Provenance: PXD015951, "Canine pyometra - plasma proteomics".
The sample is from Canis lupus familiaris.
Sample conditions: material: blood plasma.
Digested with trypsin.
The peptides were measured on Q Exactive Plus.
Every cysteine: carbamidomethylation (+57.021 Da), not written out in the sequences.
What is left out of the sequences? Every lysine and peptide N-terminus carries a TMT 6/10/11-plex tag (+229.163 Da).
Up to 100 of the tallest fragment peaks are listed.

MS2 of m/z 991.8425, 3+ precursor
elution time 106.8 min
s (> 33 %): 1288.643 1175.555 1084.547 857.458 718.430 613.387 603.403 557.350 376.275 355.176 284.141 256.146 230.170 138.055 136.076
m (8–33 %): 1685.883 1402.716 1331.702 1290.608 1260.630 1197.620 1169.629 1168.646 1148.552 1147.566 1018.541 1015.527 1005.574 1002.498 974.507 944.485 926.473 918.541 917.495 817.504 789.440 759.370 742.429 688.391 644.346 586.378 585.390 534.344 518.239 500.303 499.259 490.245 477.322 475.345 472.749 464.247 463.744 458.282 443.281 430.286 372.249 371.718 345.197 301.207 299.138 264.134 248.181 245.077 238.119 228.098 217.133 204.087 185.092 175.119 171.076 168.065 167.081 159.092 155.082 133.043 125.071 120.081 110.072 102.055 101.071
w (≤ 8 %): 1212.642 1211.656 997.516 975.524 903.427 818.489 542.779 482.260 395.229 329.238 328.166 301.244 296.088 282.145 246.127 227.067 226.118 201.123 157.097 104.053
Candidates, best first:
- AAAGIEDSACIPWAYYSTVDQVK - 99%
PTMs: only the fixed ones
Chemical formula: C128[13C]8H207N29[15N]2O41S
Theoretical neutral mass: 2972.4996 Da
Error: +2.1 ppm
Matched intensity: 59%
Cleavages seen: 20 of 22
Stretches of unproven order: P12-A14
Labelled peaks: imm(Q) at 101.071, imm(E) at 102.055, imm(C(cam)) at 133.043, imm(Y) at 136.076, imm(W) at 159.092, int. TV at 201.123, int. ED-H2O at 227.067, intact tag at 230.170, int. ED at 245.077, int. PW-CO at 256.146, int. PW at 284.141, b1 at 301.207, int. PWA at 355.176, b2 at 372.249, y1 at 376.275, b3 at 443.281, y2 at 475.345, b4 at 500.303, int. PWAY at 518.239, y3-H2O at 585.390, y3-NH3 at 586.378, y3 at 603.403, b5 at 613.387, y4 at 718.430, b6 at 742.429, y5 at 817.504, b7 at 857.458, y6 at 918.541, b8-H2O at 926.473, b8 at 944.485, b9-H2O at 997.516, y7 at 1005.574, b9 at 1015.527, a10 at 1147.566, y8 at 1168.646, b10 at 1175.555, b11 at 1288.643, y9 at 1331.702, y12 at 1685.883